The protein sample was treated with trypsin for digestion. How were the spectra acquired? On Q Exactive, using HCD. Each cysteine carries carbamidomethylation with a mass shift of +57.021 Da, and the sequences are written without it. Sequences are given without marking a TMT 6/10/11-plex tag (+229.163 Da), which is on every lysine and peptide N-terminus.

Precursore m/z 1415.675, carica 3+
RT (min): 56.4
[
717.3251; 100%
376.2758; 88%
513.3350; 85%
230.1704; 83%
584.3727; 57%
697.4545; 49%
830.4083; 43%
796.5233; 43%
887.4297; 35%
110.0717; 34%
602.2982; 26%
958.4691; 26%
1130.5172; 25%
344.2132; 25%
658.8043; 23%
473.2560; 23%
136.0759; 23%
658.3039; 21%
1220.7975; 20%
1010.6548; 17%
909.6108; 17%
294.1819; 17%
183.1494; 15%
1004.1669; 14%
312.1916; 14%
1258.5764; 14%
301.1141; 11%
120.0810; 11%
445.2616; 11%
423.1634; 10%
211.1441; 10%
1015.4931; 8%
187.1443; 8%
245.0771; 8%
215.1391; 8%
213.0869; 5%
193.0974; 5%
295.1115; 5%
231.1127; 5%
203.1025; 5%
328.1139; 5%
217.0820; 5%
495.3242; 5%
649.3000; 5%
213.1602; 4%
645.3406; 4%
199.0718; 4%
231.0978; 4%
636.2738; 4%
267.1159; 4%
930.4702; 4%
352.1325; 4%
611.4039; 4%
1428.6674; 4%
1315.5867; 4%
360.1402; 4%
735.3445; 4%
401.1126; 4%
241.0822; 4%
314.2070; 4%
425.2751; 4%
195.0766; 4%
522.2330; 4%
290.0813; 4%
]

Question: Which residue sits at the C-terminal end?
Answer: Lysine (K).

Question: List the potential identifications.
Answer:
#1 NEEDIGAGDQGLM(ox)FGYATDETEECM(ox)PLTIVLAHK - confident

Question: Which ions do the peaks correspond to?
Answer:
  110.0717 imm H
  120.0810 imm F
  136.0759 imm Y
  183.1494 internal-PL-CO
  187.1443 internal-LT-CO
  199.0718 internal-TD-H2O
  203.1025 internal-ET-CO
  211.1441 internal-PL
  213.0869 internal-ET-H2O
  213.1602 internal-IV
  215.1391 internal-LT
  217.0820 internal-TD
  230.1704 cleaved tag
  231.0978 internal-ET
  245.0771 internal-ED
  267.1159 internal-M(ox)F-CO
  290.0813 internal-EC
  294.1819 internal-PLT-H2O
  295.1115 internal-M(ox)F
  301.1141 internal-GDQ
  312.1916 internal-PLT
  314.2070 internal-TIV
  344.2132 b1
  352.1325 internal-M(ox)FG
  360.1402 internal-ETE
  376.2758 y1
  425.2751 internal-PLTI
  445.2616 a2
  473.2560 b2
  495.3242 y2-H2O
  513.3350 y2
  584.3727 y3
  602.2982 b3
  697.4545 y4
  717.3251 b4
  796.5233 y5
  830.4083 b5
  887.4297 b6
  909.6108 y6
  930.4702 a7
  958.4691 b7
  1010.6548 y7
  1015.4931 b8
  1130.5172 b9
  1220.7975 y9
  1258.5764 b10
  1315.5867 b11

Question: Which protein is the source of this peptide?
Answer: S-adenosylmethionine synthase isoform type-2 (Mat2a, Q3THS6), residues 126 to 159.